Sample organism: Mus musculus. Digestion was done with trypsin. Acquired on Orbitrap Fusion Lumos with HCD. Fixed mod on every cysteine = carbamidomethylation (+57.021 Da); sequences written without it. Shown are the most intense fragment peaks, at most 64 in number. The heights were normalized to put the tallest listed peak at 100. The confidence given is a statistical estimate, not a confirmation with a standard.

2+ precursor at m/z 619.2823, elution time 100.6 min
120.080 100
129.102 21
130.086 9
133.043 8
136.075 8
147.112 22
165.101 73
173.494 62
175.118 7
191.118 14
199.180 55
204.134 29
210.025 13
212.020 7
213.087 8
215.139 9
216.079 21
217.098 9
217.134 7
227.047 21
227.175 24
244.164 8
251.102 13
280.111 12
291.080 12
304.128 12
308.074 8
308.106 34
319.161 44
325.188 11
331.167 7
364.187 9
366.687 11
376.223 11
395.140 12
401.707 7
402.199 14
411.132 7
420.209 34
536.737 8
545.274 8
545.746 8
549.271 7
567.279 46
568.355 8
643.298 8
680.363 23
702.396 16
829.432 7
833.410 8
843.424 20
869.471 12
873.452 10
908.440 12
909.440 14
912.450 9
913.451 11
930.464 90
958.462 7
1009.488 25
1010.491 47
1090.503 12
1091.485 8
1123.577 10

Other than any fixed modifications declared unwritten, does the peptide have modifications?
Yes. On the peptide: deamidation on N8.

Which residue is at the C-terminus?
The residue is lysine (K).

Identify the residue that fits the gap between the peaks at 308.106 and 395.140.
Gap: 87.034 | Match: serine (S) | Residue mass: 87.032

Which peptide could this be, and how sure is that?
FCSYIFTN[+0.9840]GK, probability 99%

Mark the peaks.
Imm-F: 120.080
y1-H2O: 129.102
y1-NH3: 130.086
Imm-C(cam): 133.043
Imm-Y: 136.075
y1: 147.112
y2: 204.134
int. SY: 251.102
a2: 280.111
b2: 308.106
y3: 319.161
int. SYI: 364.187
b3: 395.140
y4-H2O: 402.199
int. CSY: 411.132
y4: 420.209
y9-H2O++: 536.737
y9++: 545.746
y5-H2O: 549.271
y5: 567.279
y6: 680.363
y7: 843.424
y8-H2O: 912.450
y8: 930.464
y9: 1090.503

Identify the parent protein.
Guanylate-binding protein 3 (Gbp3, Q61107), residues 262 to 271.

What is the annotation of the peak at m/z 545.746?
The annotation at m/z 545.746 is y9++, which stands for the last 9 residues (CSYIFTNGK), charge 2+.